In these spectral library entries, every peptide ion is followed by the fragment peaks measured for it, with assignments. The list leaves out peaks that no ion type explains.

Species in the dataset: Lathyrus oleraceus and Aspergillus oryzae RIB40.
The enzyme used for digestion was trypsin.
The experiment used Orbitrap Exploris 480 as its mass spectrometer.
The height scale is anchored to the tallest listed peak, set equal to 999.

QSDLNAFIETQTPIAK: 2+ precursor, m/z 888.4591
120.08 = 35 imm. F
129.10 = 17 y1-H2O
130.09 = 17 y1-NH3
147.11 = 45 y1
186.09 = 25 int NA
218.15 = 85 y2
228.13 = 30 int LN
230.11 = 20 int TQ
282.18 = 19 int PIA
314.10 = 35 b3-NH3
333.16 = 28 int NAF
343.16 = 20 int DLN
427.18 = 153 b4-NH3
428.29 = 377 y4
460.20 = 17 int ETQT
529.34 = 115 y5
541.23 = 156 b5-NH3
612.26 = 999 b6-NH3
657.40 = 52 y6
758.44 = 177 y7
869.47 = 50 y8-H2O
872.42 = 27 b8-NH3
982.56 = 22 y9-H2O
983.54 = 19 y9-NH3
1000.57 = 398 y9
1129.63 = 16 y10-H2O
1147.63 = 386 y10
1218.68 = 166 y11
1332.71 = 82 y12
Certainty: 99%

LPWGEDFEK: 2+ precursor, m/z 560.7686
120.08 = 126 imm. F
129.10 = 150 y1-H2O
130.09 = 89 y1-NH3
147.11 = 195 y1
159.09 = 155 imm. W
183.15 = 175 a2
187.07 = 61 int GE
211.14 = 113 b2
256.15 = 217 int PW-CO
284.14 = 186 int PW
423.22 = 90 y3
447.18 = 108 y7-NH3^2
504.23 = 999 y8^2
538.25 = 64 y4
724.32 = 539 y6
910.39 = 683 y7
1007.44 = 179 y8
Certainty: 99%